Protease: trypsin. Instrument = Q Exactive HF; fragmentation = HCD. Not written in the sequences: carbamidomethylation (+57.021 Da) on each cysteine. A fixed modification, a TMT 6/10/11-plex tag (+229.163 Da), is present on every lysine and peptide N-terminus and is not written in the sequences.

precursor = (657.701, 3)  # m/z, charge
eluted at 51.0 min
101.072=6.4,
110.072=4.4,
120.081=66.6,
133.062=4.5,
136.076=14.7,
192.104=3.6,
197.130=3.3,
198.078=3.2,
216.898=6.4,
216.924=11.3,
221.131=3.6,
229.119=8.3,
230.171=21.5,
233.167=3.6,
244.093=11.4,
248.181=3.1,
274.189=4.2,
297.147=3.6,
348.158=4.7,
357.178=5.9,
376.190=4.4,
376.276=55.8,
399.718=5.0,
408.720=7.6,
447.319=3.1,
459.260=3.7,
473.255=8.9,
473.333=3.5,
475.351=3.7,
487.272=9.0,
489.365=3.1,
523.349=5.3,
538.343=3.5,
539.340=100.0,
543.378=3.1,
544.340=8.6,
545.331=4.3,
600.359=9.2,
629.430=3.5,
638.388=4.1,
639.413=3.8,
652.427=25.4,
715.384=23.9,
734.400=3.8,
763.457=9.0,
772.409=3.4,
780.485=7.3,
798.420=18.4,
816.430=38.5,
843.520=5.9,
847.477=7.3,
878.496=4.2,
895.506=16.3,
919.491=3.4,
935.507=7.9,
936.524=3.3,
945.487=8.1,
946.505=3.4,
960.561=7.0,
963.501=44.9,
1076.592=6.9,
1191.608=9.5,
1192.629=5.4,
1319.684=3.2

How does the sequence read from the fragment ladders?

The precursor's neutral mass is 1970.081 Da, given m/z 657.701 and charge 3+.

Take water plus a proton (19.018) as the start and read the y series from the C-terminus:
y1 376.276: +357.258 = K(+229.16)
y2 539.340: +163.064 = Y
y3 652.427: +113.087 = L/I
y4 780.485: +128.058 = Q
y5 895.506: +115.021 = D
Interval from the last y ion to the full peptide (MH+): 1075.58 = residues not identified by this step

From the N-terminus, the b series, with one proton (1.007) as its origin:
b2 487.272: +486.265 = tentatively A + W, or C(+57.02) + P, or E + Q, after taking off the terminal +229.16, order unknown
b3 600.359: +113.087 = L/I
b4 715.384: +115.025 = D
b5 816.430: +101.046 = T
b6 963.501: +147.071 = F
b7 1076.592: +113.091 = L/I
b8 1191.608: +115.016 = D
b9 1319.684: +128.076 = Q
Gap between the last b ion and the whole peptide (MH+, less water): 633.39 = residues not identified by this step

These steps get as far as <486.265>LDTFLDQLYK, leaving the gaps open. Any L could be I.

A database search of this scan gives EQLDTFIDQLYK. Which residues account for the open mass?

The gap of 486.265 is [+229.1629]-EQ, calculated 486.264.
Whole peptide: calculated 1970.077 Da, measured 1970.081.

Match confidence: firm, 99%
Ions assigned:
101.072 imm Q
120.081 imm F
136.076 imm Y
229.119 internal LD
230.171 tag ion
244.093 internal DQ
357.178 internal QLD
376.190 internal FID
376.276 y1
487.272 b2
539.340 y2
600.359 b3
652.427 y3
715.384 b4
734.400 y10-NH3++
763.457 y4-NH3
780.485 y4
798.420 b5-H2O
816.430 b5
878.496 y5-NH3
895.506 y5
935.507 a6
945.487 b6-H2O
963.501 b6
1076.592 b7
1191.608 b8
1319.684 b9